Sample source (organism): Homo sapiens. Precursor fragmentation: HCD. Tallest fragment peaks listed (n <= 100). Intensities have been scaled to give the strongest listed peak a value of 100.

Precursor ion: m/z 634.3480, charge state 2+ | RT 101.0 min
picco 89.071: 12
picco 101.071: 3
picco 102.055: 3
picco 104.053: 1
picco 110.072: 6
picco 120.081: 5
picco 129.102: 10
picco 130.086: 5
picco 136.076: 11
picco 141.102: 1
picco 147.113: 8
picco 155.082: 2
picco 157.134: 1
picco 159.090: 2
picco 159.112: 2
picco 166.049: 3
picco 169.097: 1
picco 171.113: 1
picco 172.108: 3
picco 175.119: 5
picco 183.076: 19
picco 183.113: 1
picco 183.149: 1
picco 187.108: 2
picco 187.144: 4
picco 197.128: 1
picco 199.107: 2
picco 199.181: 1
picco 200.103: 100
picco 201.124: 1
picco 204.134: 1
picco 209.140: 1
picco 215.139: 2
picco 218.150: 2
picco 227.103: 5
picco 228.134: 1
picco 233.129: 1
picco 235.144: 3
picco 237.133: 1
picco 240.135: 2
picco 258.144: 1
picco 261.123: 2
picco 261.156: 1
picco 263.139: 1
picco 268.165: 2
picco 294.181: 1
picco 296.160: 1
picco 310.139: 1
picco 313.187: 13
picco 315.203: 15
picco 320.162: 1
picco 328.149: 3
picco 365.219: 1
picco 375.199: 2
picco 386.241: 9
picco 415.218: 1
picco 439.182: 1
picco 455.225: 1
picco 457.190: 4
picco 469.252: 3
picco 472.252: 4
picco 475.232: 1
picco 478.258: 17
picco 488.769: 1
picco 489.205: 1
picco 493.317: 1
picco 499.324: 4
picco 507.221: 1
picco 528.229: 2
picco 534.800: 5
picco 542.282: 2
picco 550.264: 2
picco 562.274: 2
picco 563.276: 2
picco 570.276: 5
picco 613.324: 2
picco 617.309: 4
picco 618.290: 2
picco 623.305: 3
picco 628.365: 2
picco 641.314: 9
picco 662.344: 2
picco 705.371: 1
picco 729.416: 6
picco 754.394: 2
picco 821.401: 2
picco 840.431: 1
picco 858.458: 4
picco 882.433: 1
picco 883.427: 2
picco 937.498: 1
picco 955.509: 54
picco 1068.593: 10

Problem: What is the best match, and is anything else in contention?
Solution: AQLPETEIAPAK
Estimated confidence: 99%

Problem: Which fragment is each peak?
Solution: y1 at 147.113 | y2 at 218.150 | y3 at 315.203 | y4 at 386.241 | y5 at 499.324 | y6 at 628.365 | y7 at 729.416 | y8 at 858.458 | y9 at 955.509 | y9(2+) at 478.258 | y10 at 1068.593 | y10(2+) at 534.800 | b2 at 200.103 | b3 at 313.187 | y1-H2O at 129.102 | y1-NH3 at 130.086 | y2-NH3 at 201.124 | y9-H2O at 937.498 | y9-H2O(2+) at 469.252 | b2-NH3 at 183.076 | b3-NH3 at 296.160 | b6-NH3 at 623.305 | a2 at 172.108 | int(AP-CO) at 141.102 | int(AP) at 169.097 | int(PE-CO) at 199.107 | int(PE) at 227.103 | int(APA) at 240.135 | int(PET-H2O) at 310.139 | int(PET) at 328.149 | int(TEIA) at 415.218 | int(PETE) at 457.190 | int(PETEI) at 570.276 | int(PETEIA) at 641.314 | immonium Q at 101.071 | immonium E at 102.055

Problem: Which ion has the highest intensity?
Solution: The m/z 200.103 peak is b2, meaning the first 2 residues (AQ), charge 1+.

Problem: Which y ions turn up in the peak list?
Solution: y1, y2, y3, y4, y5, y6, y7, y8, y9 and y10.

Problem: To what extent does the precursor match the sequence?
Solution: The m/z should be 634.3483 in theory, so the error is -0.4 ppm.

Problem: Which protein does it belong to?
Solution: Microtubule-associated protein 4 (MAP4, P27816), residues 479 to 490.